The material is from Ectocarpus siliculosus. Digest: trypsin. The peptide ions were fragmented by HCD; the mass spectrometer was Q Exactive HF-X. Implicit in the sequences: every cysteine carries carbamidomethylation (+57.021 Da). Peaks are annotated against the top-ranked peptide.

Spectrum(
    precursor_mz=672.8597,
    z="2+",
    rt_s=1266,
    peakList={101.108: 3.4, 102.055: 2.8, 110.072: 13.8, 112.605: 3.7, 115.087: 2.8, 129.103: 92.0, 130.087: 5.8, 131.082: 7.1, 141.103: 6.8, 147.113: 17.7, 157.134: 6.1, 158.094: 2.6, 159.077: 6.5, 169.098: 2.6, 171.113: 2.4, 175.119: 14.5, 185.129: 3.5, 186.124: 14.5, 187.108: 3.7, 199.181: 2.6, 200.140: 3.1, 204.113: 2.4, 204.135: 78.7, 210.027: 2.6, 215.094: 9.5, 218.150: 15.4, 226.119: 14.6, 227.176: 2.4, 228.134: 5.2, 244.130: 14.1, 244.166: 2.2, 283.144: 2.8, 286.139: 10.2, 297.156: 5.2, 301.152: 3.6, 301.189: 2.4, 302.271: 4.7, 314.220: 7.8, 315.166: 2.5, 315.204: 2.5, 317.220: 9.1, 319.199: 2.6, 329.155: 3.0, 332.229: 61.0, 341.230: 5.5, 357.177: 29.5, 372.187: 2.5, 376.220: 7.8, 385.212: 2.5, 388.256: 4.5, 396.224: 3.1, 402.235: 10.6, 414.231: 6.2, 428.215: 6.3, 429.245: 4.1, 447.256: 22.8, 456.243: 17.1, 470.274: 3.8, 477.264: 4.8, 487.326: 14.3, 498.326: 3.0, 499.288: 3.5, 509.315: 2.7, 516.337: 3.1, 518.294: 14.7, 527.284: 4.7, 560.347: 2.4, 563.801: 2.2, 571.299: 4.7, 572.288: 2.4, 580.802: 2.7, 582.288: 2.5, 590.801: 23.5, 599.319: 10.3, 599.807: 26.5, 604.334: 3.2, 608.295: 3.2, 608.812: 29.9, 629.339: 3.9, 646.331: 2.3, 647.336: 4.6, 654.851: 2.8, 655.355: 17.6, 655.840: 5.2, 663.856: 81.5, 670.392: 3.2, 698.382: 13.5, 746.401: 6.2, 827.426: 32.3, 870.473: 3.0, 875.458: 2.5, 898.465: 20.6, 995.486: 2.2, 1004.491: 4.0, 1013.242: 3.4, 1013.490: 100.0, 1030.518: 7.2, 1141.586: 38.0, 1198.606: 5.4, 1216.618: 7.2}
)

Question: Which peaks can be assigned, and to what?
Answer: 1013.490 (b9), 129.103 (y1-H2O), 663.856 (precursor-H2O++), 204.135 (y2), 332.229 (y3), 1141.586 (b10), 827.426 (b7), 599.807 (b11++), 590.801 (b11-H2O++), 447.256 (y4), 898.465 (b8), 147.113 (y1), 518.294 (y5), 186.124 (y2-H2O), 244.130 (int(DK)), 698.382 (b6), 599.319 (b5), 314.220 (y3-H2O), 746.401 (y7), 157.134 (a2), 130.087 (y1-NH3), 341.230 (b3), 1198.606 (b11), 571.299 (b10++), 647.336 (y6), 429.245 (y4-H2O), 1004.491 (y9), 470.274 (b4), 187.108 (y2-NH3), 301.152 (int(DKG)), 185.129 (b2), 101.108 (immonium K), 670.392 (a6), 870.473 (a8), 102.055 (immonium E), 580.802 (y10++), 315.166 (y6-H2O++), 372.187 (int(ADKG)), 582.288 (b5-NH3), 315.204 (y3-NH3), 572.288 (y10-NH3++), 995.486 (b9-H2O)

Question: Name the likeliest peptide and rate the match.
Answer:
#1 ALREEVEADKGK (99%)

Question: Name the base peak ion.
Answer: The ion at m/z 1013.490 is b9, corresponding to the first 9 residues (ALREEVEAD), charge 1+.

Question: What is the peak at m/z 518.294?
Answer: At m/z 518.294: y5, corresponding to the last 5 residues (ADKGK), charge 1+.

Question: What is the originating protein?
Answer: ZNF598/HEL2 PAH domain-containing protein (Esi_0638_0005, D7G5E7), residues 178 to 189.

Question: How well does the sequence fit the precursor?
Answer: That is an error of +0.3 ppm, since the calculated m/z is 672.8595.